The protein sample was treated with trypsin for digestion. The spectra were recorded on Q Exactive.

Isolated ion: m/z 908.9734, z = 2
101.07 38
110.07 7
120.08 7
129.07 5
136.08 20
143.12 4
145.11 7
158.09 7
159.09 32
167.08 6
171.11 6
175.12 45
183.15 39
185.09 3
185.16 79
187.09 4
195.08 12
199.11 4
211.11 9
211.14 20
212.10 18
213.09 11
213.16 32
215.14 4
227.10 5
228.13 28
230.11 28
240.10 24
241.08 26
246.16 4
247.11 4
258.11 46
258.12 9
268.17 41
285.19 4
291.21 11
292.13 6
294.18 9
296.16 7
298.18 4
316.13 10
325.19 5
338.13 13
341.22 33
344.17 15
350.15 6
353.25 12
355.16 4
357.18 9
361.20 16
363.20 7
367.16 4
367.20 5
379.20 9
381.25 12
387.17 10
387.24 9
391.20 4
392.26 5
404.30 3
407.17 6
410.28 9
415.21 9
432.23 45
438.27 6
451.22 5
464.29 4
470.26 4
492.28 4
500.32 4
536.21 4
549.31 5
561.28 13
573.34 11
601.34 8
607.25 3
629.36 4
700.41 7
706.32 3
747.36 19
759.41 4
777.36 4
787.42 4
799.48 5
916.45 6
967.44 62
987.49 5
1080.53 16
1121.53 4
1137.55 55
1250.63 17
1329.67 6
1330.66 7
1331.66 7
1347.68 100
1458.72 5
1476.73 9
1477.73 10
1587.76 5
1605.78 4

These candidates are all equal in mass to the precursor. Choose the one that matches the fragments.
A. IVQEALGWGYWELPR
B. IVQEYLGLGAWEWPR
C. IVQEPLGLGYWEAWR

C (IVQEPLGLGYWEAWR).

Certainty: 99%
Fragment assignments:
101.07: Imm-Q
136.08: Imm-Y
143.12: int. LG-CO
158.09: y1-NH3
159.09: Imm-W
171.11: int. LG
175.12: y1
183.15: int. PL-CO
185.16: a2
199.11: int. EP-CO
211.14: int. PL
213.16: b2
227.10: int. EP
228.13: int. VQ
230.11: int. QE-CO
240.10: int. QE-H2O
258.11: int. QE
258.12: int. AW
268.17: int. PLG
316.13: int. WE
341.22: b3
344.17: y2-NH3
350.15: int. YW
355.16: int. QEP
357.18: int. VQE
361.20: y2
381.25: int. PLGL
387.17: int. WEA
391.20: int. GLGY
407.17: int. GYW
415.21: y3-NH3
432.23: y3
438.27: int. PLGLG
470.26: b4
536.21: int. GYWE
549.31: b5-H2O
561.28: y4
601.34: int. PLGLGY
747.36: y5
967.44: y7
1080.53: y8
1137.55: y9
1250.63: y10
1329.67: y11-H2O
1330.66: y11-NH3
1331.66: y11-NH3 isotope
1347.68: y11
1458.72: y12-H2O
1476.73: y12
1477.73: y12 isotope
1587.76: y13-NH3